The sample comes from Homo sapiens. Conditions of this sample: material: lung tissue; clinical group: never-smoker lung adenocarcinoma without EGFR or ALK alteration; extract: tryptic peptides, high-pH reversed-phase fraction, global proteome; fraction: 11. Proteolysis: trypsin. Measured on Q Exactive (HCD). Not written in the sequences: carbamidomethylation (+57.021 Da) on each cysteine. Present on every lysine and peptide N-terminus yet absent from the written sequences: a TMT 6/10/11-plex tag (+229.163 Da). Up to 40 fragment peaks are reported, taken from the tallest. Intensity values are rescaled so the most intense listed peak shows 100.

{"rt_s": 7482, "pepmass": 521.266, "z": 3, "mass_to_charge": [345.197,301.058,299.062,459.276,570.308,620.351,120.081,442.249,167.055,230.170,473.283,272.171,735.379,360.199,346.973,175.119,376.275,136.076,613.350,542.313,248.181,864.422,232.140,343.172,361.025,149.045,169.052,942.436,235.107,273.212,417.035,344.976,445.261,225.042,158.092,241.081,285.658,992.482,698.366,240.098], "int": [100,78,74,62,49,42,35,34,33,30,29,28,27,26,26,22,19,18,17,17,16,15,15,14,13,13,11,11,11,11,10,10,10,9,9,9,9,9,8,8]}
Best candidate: DPQQEDFLQGR - 99%
Molecular formula: C64[13C]4H105N18[15N]O23
Share of listed intensity explained: 50%
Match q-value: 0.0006
Protein match: E3 ubiquitin-protein ligase UBR4 (UBR4, Q5T4S7)
Measured neutral mass: 1560.776 Da
Order not shown by the fragments: none
Explained peaks:
b1+: 345.197
b3+: 570.308
y5+: 620.351
immonium F: 120.081
b2+: 442.249
tag ion: 230.170
y4+: 473.283
y6+: 735.379
y3+: 360.199
y1+: 175.119
a3+: 542.313
y7+: 864.422
y2+: 232.140
y3-NH3+: 343.172
b6+: 942.436
y1-NH3+: 158.092
y8+: 992.482
b4+: 698.366